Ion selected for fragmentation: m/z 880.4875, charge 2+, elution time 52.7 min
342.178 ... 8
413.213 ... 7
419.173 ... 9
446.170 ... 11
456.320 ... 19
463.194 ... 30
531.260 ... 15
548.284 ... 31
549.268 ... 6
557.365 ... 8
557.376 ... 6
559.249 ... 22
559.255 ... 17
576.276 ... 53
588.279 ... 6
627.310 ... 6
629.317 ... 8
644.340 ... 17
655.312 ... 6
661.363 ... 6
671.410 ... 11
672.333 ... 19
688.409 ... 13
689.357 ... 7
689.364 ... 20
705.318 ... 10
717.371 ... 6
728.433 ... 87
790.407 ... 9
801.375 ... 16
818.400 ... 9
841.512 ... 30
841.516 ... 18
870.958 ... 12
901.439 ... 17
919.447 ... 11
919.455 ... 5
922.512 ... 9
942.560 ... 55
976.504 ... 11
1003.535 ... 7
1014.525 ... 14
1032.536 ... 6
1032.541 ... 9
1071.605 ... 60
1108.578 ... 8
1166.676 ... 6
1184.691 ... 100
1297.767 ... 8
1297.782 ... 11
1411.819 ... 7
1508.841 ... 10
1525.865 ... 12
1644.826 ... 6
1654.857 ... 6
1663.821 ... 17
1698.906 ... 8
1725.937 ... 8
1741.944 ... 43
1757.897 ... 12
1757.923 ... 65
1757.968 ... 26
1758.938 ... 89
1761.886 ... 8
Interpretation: YANNILETIGNTPLVK (prob. 99%)
Formula: C79H130N20O25
Mass error: +5.0 ppm
Share of listed intensity explained: 58%
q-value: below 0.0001
Protein match: Pyridoxal-phosphate dependent enzyme (D1631_07835, A0A3M7TI18)
Protein positions: 3-18
Residues whose order the peaks leave open: Y1-A2, P13-K16
Peaks accounted for: 1184.691 is y11, 728.433 is y7, 1071.605 is y10, 942.560 is y9, 576.276 is b5, 548.284 is a5, 463.194 is b4, 841.512 is y8, 559.249 is b5-NH3, 689.364 is b6, 456.320 is y4, 672.333 is b6-NH3, 901.439 is b8-H2O, 801.375 is b7-NH3, 1014.525 is b9-H2O, 1525.865 is y14, 446.170 is b4-NH3, 671.410 is y6, 1508.841 is y14-NH3, 790.407 is a7, 818.400 is b7, 342.178 is internal-NNI, 557.365 is y5, 1297.767 is y12, 413.213 is internal-ANNI, 1411.819 is y13, 1166.676 is y11-H2O, 1032.536 is b9, 661.363 is a6, 919.455 is b8

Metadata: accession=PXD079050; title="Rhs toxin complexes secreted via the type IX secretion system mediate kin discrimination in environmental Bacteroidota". organism=Chryseobacterium nematophagum. The sample: material: culture supernatant (secreted proteins); time: overnight culture; extract: TCA precipitation. The protease here was trypsin. Spectra from timsTOF HT.